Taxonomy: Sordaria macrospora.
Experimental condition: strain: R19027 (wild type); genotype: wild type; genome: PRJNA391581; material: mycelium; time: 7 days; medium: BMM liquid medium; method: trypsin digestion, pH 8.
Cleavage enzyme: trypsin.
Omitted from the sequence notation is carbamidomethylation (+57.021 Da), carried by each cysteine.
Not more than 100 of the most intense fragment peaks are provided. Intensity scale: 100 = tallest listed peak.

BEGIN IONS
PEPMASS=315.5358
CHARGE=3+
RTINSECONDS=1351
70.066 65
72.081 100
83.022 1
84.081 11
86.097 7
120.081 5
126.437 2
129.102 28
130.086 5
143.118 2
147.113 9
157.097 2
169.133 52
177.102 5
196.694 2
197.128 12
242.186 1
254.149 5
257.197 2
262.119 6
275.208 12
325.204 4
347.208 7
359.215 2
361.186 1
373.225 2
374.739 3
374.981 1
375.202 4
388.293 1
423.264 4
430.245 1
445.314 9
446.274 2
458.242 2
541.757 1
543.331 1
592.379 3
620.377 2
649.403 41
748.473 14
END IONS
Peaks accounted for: y(1) (147.11) | y(2) (275.21) | y(3) (388.29) | y(4) (445.31) | y(5) (592.38) | y(6) (649.40) | y(6)^2 (325.20) | y(7) (748.47) | y(7)^2 (374.74) | y(8)^2 (423.26) | b(2) (197.13) | y(1)-H2O (129.10) | y(1)-NH3 (130.09) | y(2)-H2O (257.20) | a(2) (169.13) | int. VG (157.10) | int. IK (242.19) | int. PVG (254.15) | int. GFG (262.12) | int. VGFG (361.19) | int. GFGI (375.20) | int. FGIK (446.27) | int. PVGFG (458.24) | P immonium (70.07) | V immonium (72.08) | K-NH3 immonium (84.08) | L/I immonium (86.10) | F immonium (120.08)
Matches:
  VPVGFGIKK | 0.99
PTMs: none
Calculated mass: 943.5855 Da
Matched intensity: 93%
Backbone bonds with an ion: 8 of 8
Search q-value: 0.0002
Species: Sordaria macrospora